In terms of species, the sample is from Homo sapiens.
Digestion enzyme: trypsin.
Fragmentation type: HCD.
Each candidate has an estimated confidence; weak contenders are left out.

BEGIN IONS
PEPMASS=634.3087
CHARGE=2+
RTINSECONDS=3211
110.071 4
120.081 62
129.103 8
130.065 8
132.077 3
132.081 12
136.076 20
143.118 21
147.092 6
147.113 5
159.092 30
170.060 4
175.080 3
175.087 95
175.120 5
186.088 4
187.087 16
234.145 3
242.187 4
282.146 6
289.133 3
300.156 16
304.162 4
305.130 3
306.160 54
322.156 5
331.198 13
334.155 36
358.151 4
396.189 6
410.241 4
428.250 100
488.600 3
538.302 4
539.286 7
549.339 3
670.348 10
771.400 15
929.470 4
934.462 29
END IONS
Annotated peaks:
  147.113 y(1) +K
  234.145 y(2) +S
  331.198 y(3) +P
  428.250 y(4) +P
  670.348 y(6) +NQ
  771.400 y(7) +T
  934.462 y(8) +Y
  334.155 b(2) +FW
  129.103 y(1)-H2O
  410.241 y(4)-H2O
  538.302 y(5)-H2O
  539.286 y(5)-NH3
  306.160 a(2)
  282.146 int. PPS
  120.081 imm(F)
  136.076 imm(Y)
  159.092 imm(W)
Putative IDs: {"FWYTNQPPSK": "almost certain, 99%"}
PTMs: none | Elemental formula: C61H82N14O16 | Calculated monoisotopic mass: 1266.6033 Da | Matched intensity: 63% | Bond coverage: 7 of 9 | Protein: Transmembrane protein 182 (TMEM182, Q6ZP80) | Protein positions: 75-84 | Neutral mass: 1266.603 Da